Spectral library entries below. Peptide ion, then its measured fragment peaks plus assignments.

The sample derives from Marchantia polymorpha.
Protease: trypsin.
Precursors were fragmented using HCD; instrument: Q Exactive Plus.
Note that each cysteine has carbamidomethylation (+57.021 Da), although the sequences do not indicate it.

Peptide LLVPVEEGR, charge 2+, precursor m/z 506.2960
101.071 1
102.055 1 imm E
112.087 1 imm R-NH3
115.087 1
120.081 6
129.102 4
130.086 2
136.075 4
143.117 3
147.113 4
157.133 1
158.092 1 y1-NH3+
169.133 11 VP-CO internal
171.112 2
175.119 4 y1+
185.164 2
187.108 1
187.144 2
197.128 9 VP internal
199.180 53 a2+
201.123 1
213.086 1
215.139 2
227.175 86 b2+
232.140 7 y2+
244.165 1
259.092 1 EE internal
279.134 2
281.221 2
326.170 2 PVE internal
326.242 4 b3+
341.219 1
343.676 39 y6++
361.182 6 y3+
393.209 5 y7++
455.214 1 PVEE internal
490.224 11 y4+
589.292 9 y5+
599.300 1
609.321 1
656.408 2
669.320 3 y6-NH3+
686.345 100 y6+
687.470 1
696.351 2
736.415 1
785.414 19 y7+
898.501 2 y8+
Match confidence: 99%

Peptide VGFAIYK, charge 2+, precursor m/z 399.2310
101.022 5
103.109 5
110.071 10
115.087 7
117.066 13
120.081 73 imm F
123.067 5
129.102 88 a2+
130.086 17 y1-NH3+
136.075 29 imm Y
143.117 9
145.060 9
147.112 30 y1+
157.097 22 b2+
172.071 16
175.015 13
175.118 22
199.182 6
217.082 11
219.112 8 FA internal
229.120 6
232.139 6
258.161 8
266.660 7
267.095 6
267.315 5
276.134 34 GFA internal
286.159 10
294.592 6
301.185 9
310.176 64 y2+
332.197 8 FAI internal
348.615 5
361.223 15
381.206 8
389.216 11 GFAI internal
423.259 19 y3+
473.998 6
494.296 18 y4+
516.599 6
524.285 6
532.323 65
552.280 8
641.364 21 y5+
682.048 8
682.933 6
698.385 100 y6+
807.472 7
Match confidence: 99%

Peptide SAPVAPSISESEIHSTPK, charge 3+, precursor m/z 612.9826
102.055 9 imm E
110.071 6 imm H
120.081 6
129.102 10 y1-H2O+
131.081 51 a2+
136.075 9
141.102 8 AP-CO internal
147.112 10 y1+
157.097 5 PS-CO internal
159.076 18 b2+
167.081 7 PS-H2O internal
169.097 10 AP internal
169.133 100 PV-CO internal
173.128 7
175.119 10
185.091 16 PS internal
197.128 80 PV internal
215.138 5
238.118 5 b3-H2O+
244.165 28 y2+
256.129 18 b3+
268.165 52 APV internal
274.120 6
280.165 10 PSI-H2O internal
285.153 7 y5++
289.095 6
298.175 6 PSI internal
337.187 5 b4-H2O+
341.217 6
345.211 7 y3+
369.211 5 APSI internal
432.245 10 y4+
449.731 6 y8++
452.249 8 PVAPS internal
460.247 8
471.240 8
514.250 5 y9++
529.271 6
547.321 5
557.264 6
557.770 8 y10++
560.292 29 y16+++
569.303 19 y5+
657.828 12 y12++
661.334 6
682.389 10 y6+
688.340 5
697.348 10 y13-H2O++
706.355 82 y13++
732.876 6
741.873 55 y14++
791.408 6 y15++
811.429 7 y7+
838.459 5
839.935 6 y16++
898.460 19 y8+
937.535 6
980.457 5
1027.504 13 y9+
1114.535 37 y10+
1227.614 6 y11+
1314.643 10 y12+
1315.664 6
1411.705 11 y13+
Match confidence: 99%

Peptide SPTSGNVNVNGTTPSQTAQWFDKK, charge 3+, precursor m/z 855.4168
101.071 14 imm Q
129.102 36 y1-H2O+
130.065 17
130.086 16 y1-NH3+
136.075 78
147.112 26 y1+
157.097 32 a2+
159.091 70 imm W
175.118 11
179.048 10
185.092 28 b2+
258.143 10 a3+
263.068 14
275.172 10
275.207 25 y2+
286.139 11 b3+
296.106 28
337.150 10
378.095 51
419.223 18
425.146 10
520.271 30 y4-NH3+
536.180 14
537.303 10 y4+
544.237 12 b6+
564.170 19
606.287 20
633.356 19
666.369 26
668.336 55 y11++
704.394 30
718.860 17 y12++
723.382 14 y5+
723.883 18
791.335 16
803.459 17
822.912 100
843.339 14
845.905 24 y15-H2O++
846.407 35 y15-NH3++
846.895 12
848.412 10
886.847 35
887.337 18
918.487 39
942.360 21
950.874 26
961.468 16 y17++
1017.556 52
1023.512 14 y8+
1023.899 13
1032.410 34
1076.461 12
1096.531 12 y20++
1125.456 12
1140.057 18 y21++
1145.662 25
1146.636 12
1189.550 11
1190.587 19 y22++
1191.072 11
1279.503 11
1331.711 12
1335.666 66 y11+
Match confidence: 99%